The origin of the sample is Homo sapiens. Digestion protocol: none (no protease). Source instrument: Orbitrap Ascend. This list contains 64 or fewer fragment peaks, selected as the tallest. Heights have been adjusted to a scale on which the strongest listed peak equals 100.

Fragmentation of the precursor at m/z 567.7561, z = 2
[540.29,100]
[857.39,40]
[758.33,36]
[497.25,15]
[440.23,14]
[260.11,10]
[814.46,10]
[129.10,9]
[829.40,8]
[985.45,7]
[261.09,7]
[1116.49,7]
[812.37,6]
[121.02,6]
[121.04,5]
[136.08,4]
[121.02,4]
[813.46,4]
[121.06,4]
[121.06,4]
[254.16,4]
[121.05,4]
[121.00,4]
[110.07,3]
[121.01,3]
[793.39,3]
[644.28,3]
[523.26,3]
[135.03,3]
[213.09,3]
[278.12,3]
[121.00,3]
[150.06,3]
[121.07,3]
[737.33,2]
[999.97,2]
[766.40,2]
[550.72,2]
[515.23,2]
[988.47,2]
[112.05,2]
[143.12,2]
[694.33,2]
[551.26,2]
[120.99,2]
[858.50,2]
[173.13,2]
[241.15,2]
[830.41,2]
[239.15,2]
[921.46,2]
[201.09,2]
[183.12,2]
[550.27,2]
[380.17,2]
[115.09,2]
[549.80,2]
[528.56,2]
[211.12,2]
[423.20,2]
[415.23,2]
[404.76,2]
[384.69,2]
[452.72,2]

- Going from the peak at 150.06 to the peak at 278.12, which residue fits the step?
  Difference 128.06, in line with glutamine (Q) (residue mass 128.06).

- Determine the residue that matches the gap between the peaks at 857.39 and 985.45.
  Between the peaks lies a gap of 128.06, matching glutamine (Q), for which the residue mass is 128.06.

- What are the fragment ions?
  - y1 +M, 150.06
- y2 +Q, 278.12
- b2 +RP, 254.16
- b5 +M[+15.9949]NE, 644.28
- b6 +N, 758.33
- b7 +V, 857.39
- b8 +Q, 985.45
- y2-H2O, 260.11
- y2-NH3, 261.09
- b6-CH4SO, 694.33
- b7-CH4SO, 793.39
- b8-CH4SO, 921.46
- a7, 829.40

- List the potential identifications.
  RPM[+15.9949]NENVQM
Estimated confidence: 0.99

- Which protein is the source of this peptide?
  Homocysteine-responsive endoplasmic reticulum-resident ubiquitin-like domain member 2 protein (HERPUD2, Q9BSE4), residues 251 to 259.

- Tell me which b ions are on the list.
  b2, b5, b6, b7 and b8.

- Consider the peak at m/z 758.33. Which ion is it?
  The identity of the m/z 758.33 peak is b6: the first 6 residues (RPMNEN), charge 1+.